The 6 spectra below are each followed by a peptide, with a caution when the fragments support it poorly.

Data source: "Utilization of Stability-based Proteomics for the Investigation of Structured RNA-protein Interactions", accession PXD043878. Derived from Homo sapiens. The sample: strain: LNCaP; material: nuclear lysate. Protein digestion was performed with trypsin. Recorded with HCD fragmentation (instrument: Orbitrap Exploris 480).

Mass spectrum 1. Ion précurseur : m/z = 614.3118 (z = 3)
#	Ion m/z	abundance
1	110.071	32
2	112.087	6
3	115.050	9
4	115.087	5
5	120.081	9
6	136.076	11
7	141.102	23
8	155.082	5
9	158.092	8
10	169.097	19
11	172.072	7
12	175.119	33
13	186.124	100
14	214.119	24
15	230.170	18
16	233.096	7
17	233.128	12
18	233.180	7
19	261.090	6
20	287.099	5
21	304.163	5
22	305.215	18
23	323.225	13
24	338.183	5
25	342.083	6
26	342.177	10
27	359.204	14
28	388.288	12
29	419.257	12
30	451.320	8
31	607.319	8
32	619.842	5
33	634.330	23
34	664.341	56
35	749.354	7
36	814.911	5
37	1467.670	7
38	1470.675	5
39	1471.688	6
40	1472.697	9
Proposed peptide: NVMEEGK[TMTpro]DFQPSR [0.99]
Molecular formula: C72[13C]7H126N20[15N]2O26S
Monoisotopic mass: 1839.9110 Da
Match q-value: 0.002
Protein match: Coatomer subunit beta' (COPB2, P35606)
Annotation:
  112.087 R-NH3 immonium
  120.081 F immonium
  158.092 y1-NH3
  175.119 y1
  186.124 a2
  214.119 b2
  233.096 ME-CO internal
  261.090 ME internal
  305.215 tag ion
  342.177 y3-NH3
  359.204 y3
  619.842 y8++
  634.330 y5
  749.354 y6

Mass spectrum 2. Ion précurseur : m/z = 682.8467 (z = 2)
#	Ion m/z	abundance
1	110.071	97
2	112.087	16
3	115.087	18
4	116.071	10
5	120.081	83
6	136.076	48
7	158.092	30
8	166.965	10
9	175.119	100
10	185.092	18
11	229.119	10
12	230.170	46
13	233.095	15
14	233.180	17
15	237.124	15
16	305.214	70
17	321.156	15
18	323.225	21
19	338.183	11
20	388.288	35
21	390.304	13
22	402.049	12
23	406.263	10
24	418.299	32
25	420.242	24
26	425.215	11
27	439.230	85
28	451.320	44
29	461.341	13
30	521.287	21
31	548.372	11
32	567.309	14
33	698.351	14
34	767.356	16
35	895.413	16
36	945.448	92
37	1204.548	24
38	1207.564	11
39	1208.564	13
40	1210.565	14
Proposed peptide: [TMTpro]-N[Deamidated]FMIDTYR [0.99]
Molecular formula: C55[13C]7H94N12[15N]2O18S
Monoisotopic mass: 1363.6767 Da
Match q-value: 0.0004
Annotation:
  112.087 R-NH3 immonium
  120.081 F immonium
  136.076 Y immonium
  158.092 y1-NH3
  175.119 y1
  229.119 ID internal
  305.214 tag ion
  321.156 y2-NH3
  338.183 y2
  420.242 b1
  439.230 y3
  567.309 b2
  698.351 b3
  945.448 y7

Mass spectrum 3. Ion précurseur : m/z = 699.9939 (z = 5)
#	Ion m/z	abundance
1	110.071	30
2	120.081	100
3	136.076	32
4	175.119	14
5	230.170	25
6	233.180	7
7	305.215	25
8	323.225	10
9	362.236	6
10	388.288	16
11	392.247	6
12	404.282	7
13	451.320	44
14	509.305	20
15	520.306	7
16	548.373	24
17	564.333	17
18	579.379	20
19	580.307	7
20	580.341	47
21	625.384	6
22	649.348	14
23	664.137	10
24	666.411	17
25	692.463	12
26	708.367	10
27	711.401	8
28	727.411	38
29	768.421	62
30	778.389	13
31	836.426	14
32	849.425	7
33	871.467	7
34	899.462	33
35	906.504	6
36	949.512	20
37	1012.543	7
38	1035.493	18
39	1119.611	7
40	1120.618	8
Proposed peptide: [TMTpro]-TTGFGMIYDSLDYAK[TMTpro]K[TMTpro]NEPK[TMTpro] selected as M+1 [0.85] or other [0.15]
Molecular formula: C134[13C]28H256N28[15N]8O45S
Monoisotopic mass: 3493.9273 Da
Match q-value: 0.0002
Protein match: Small ribosomal subunit protein eS24 (RPS24, P62847)
Annotation:
  120.081 F immonium
  136.076 Y immonium
  305.215 tag ion
  451.320 y1
  548.373 y2
  564.333 b3
  711.401 b4
  768.421 b5
  871.467 a6
  899.462 b6
  1012.543 b7

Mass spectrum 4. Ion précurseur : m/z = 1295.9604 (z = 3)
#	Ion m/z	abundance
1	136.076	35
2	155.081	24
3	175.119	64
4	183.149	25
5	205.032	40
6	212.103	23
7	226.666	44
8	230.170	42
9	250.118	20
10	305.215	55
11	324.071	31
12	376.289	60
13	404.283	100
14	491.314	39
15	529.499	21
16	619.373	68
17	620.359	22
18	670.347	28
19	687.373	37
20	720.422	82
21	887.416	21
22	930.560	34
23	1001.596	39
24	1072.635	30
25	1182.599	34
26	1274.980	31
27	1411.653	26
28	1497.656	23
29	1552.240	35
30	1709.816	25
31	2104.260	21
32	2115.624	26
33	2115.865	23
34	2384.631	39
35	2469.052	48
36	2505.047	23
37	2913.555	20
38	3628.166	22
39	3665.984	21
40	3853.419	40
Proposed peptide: [TMTpro]-VSQTPIAAGTGPNFSLSDLESSSYYSM[Oxidation]SPGAMRR selected as M+1 [0.80] or [TMTpro]-VSQTPIAAGTGPN[Deamidated]FSLSDLESSSYYSM[Oxidation]SPGAMRR [0.10]
Protein match: Nuclear factor 1 A-type (NFIA, Q12857)
Annotation under the best match:
  136.076 Y immonium
  155.081 GP internal
  175.119 y1
  212.103 PN internal
  305.215 tag ion
  376.289 a1
  404.283 b1
  491.314 b2
  619.373 b3
  670.347 y6-NH3
  687.373 y6
  720.422 b4
  930.560 b6
  1001.596 b7
  1072.635 b8

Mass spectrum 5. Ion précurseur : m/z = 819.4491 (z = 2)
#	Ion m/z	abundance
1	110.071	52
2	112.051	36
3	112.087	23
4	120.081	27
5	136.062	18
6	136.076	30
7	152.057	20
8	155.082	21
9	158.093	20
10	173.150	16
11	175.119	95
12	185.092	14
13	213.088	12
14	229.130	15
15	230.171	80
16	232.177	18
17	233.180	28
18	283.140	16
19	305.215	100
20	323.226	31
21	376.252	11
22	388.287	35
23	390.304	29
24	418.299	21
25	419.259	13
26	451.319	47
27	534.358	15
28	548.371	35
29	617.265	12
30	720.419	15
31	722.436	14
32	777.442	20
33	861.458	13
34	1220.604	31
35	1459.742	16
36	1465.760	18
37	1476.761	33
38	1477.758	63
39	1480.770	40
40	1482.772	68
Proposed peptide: [TMTpro]-LSAGSGPGQYLQR [0.75] or other [0.25]
Annotation:
  112.087 R-NH3 immonium
  136.076 Y immonium
  158.093 y1-NH3
  175.119 y1
  283.140 PGQ internal
  305.215 tag ion
  390.304 a1
  418.299 b1
  548.371 a3
  720.419 b5
  777.442 b6
  861.458 y7
  1220.604 y12

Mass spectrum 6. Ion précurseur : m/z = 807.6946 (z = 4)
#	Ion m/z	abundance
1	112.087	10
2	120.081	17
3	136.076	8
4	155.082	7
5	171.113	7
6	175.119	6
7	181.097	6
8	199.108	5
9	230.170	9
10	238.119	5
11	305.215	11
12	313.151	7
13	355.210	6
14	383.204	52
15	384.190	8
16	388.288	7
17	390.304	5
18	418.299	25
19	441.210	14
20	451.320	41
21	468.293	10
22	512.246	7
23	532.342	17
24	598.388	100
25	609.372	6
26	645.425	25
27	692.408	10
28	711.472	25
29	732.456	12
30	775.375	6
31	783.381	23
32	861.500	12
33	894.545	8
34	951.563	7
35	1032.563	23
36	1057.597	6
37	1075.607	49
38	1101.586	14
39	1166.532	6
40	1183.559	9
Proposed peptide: [TMTpro]-INISEGNC[Trioxidation]PERIITLAGPTNAIFK[TMTpro] [0.40] or other [0.60]
Annotation:
  112.087 R-NH3 immonium
  120.081 F immonium
  155.082 GP internal
  171.113 PT-CO internal
  181.097 PT-H2O internal
  199.108 PT internal
  305.215 tag ion
  313.151 PTN internal
  383.204 PER internal
  384.190 PTNA internal
  390.304 a1
  418.299 b1
  451.320 y1
  532.342 b2
  598.388 y2
  609.372 PERII internal
  645.425 b3
  711.472 y3
  732.456 b4
  783.381 b11++
  861.500 b5
  1032.563 b7
  1166.532 b8-NH3
  1183.559 b8